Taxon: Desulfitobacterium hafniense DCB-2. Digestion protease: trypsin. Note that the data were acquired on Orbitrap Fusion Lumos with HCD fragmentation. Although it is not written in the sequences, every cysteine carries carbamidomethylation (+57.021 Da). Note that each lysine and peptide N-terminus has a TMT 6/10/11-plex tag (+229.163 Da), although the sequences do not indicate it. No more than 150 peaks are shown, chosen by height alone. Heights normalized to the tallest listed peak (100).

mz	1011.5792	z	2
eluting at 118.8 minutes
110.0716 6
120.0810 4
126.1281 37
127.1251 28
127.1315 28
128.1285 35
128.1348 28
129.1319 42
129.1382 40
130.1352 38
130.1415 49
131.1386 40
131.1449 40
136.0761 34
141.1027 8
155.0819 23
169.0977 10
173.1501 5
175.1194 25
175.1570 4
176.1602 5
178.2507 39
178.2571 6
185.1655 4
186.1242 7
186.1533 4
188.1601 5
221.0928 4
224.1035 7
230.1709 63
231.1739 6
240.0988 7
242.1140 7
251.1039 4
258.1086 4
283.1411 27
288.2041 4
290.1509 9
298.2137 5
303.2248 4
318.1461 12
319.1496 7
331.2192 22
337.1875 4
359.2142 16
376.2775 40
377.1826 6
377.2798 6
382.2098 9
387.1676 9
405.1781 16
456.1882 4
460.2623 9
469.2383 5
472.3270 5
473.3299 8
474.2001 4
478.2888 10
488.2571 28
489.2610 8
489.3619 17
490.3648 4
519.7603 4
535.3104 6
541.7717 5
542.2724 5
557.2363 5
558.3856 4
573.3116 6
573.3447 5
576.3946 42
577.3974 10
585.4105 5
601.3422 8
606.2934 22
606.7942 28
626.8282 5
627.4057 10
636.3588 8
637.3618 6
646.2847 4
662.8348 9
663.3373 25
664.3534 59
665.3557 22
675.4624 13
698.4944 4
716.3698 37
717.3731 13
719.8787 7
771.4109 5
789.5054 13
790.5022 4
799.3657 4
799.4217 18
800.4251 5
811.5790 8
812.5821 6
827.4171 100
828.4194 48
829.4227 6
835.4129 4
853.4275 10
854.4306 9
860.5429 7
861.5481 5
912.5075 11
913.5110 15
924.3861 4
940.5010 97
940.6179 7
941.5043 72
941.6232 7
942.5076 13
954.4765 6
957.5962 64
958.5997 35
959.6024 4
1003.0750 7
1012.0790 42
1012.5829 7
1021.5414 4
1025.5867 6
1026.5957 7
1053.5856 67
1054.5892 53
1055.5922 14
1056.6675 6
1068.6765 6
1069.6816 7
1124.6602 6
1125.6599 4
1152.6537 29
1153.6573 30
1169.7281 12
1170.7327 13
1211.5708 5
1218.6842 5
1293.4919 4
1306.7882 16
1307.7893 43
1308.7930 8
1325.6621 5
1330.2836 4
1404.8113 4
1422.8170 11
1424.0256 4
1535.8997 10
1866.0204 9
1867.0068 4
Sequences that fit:
* EEIDHTQELLIALLR - confident
Chemical formula: C87[13C]4H153N22[15N]O28; Calculated monoisotopic mass: 2021.1360 Da; Mass error: +3.9 ppm; Backbone bonds with an ion: 13 of 14; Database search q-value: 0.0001; Protein: Argininosuccinate lyase (argH, B8FWX3); Position in protein: 122-136; Neutral mass: 2021.144 Da; Stretches of unproven order: A12-L13
Peak labels:
  110.0716 H immonium
  126.1281 tag reporter
  127.1251 tag reporter
  127.1315 tag reporter
  128.1285 tag reporter
  128.1348 tag reporter
  129.1319 tag reporter
  129.1382 tag reporter
  130.1352 tag reporter
  130.1415 tag reporter
  131.1386 tag reporter
  131.1449 tag reporter
  175.1194 y1
  230.1709 intact tag
  231.1739 intact tag M+1
  288.2041 y2
  331.2192 a1
  359.2142 b1
  460.2623 a2
  472.3270 y4
  488.2571 b2
  489.2610 b2 M+1
  541.7717 b7(2+)
  542.2724 b7(2+) M+1
  573.3447 a3
  585.4105 y5
  601.3422 b3
  606.2934 b8(2+)
  606.7942 b8(2+) M+1
  662.8348 b9(2+)
  698.4944 y6
  716.3698 b4
  717.3731 b4 M+1
  811.5790 y7
  812.5821 y7 M+1
  835.4129 b5-H2O
  853.4275 b5
  854.4306 b5 M+1
  940.6179 y8
  941.6232 y8 M+1
  954.4765 b6
  1068.6765 y9
  1069.6816 y9 M+1
  1169.7281 y10
  1170.7327 y10 M+1
  1211.5708 b8
  1306.7882 y11